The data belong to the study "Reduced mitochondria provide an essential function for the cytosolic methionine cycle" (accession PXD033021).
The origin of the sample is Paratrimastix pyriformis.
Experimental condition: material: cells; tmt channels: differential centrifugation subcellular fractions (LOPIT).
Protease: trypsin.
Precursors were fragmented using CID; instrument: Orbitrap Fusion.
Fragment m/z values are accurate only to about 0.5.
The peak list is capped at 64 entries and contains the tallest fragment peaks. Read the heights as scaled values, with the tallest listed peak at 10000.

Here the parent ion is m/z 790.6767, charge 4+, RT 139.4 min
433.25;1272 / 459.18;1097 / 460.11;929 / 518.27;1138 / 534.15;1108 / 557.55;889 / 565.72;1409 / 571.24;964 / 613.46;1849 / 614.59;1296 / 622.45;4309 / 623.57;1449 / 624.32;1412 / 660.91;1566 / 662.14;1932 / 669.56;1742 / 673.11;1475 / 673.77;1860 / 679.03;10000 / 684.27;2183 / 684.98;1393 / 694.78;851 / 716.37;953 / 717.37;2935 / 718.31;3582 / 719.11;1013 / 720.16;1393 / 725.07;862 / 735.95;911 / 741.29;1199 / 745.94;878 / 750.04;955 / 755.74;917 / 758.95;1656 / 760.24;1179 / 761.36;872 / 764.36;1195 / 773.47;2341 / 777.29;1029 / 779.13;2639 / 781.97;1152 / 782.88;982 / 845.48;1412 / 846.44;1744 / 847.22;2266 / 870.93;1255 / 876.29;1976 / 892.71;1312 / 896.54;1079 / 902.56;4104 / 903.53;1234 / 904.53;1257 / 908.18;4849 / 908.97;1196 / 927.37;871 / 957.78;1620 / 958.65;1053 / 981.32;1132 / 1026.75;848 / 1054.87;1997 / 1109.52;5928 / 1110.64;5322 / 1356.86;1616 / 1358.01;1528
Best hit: [TMT6plex]-K[TMT6plex]EVVESLIPVFDVHPEYADVMER (prob. 99%)
Mods: a TMT 6/10/11-plex tag on the N-terminus and a TMT 6/10/11-plex tag on K1; Elemental formula: C138[13C]8H229N31[15N]2O42S; Theoretical neutral mass: 3158.6728 Da; Precursor mass error: +1.6 ppm; Share of listed intensity explained: 36%; Neutral mass: 3158.678 Da; Order not fixed by the main ion series: K1-E2, V3-L7, P9-V10, F11-D12, P15-Y17, A18-D19, V20-R23
Ion assignments:
433.25;1272 [?] / 459.18;1097 [?] / 460.11;929 [?] / 518.27;1138 [?] / 534.15;1108 [y4] / 557.55;889 [?] / 565.72;1409 [?] / 571.24;964 [?] / 613.46;1849 [?] / 614.59;1296 [?] / 622.45;4309 [b7(2+)] / 623.57;1449 [?] / 624.32;1412 [?] / 660.91;1566 [?] / 662.14;1932 [?] / 669.56;1742 [?] / 673.11;1475 [?] / 673.77;1860 [y11(2+)] / 679.03;10000 [b8(2+)] / 684.27;2183 [?] / 684.98;1393 [?] / 694.78;851 [?] / 716.37;953 [b2] / 717.37;2935 [?] / 718.31;3582 [?] / 719.11;1013 [?] / 720.16;1393 [y6] / 725.07;862 [?] / 735.95;911 [?] / 741.29;1199 [?] / 745.94;878 [?] / 750.04;955 [?] / 755.74;917 [?] / 758.95;1656 [?] / 760.24;1179 [?] / 761.36;872 [?] / 764.36;1195 [?] / 773.47;2341 [?] / 777.29;1029 [b10(2+)] / 779.13;2639 [?] / 781.97;1152 [?] / 782.88;982 [?] / 845.48;1412 [?] / 846.44;1744 [?] / 847.22;2266 [?] / 870.93;1255 [?] / 876.29;1976 [?] / 892.71;1312 [?] / 896.54;1079 [b4-H2O] / 902.56;4104 [y15(2+)] / 903.53;1234 [?] / 904.53;1257 [?] / 908.18;4849 [b12(2+)] / 908.97;1196 [?] / 927.37;871 [?] / 957.78;1620 [b13(2+)] / 958.65;1053 [?] / 981.32;1132 [?] / 1026.75;848 [?] / 1054.87;1997 [?] / 1109.52;5928 [y9] / 1110.64;5322 [?] / 1356.86;1616 [b8] / 1358.01;1528 [b8 iso1]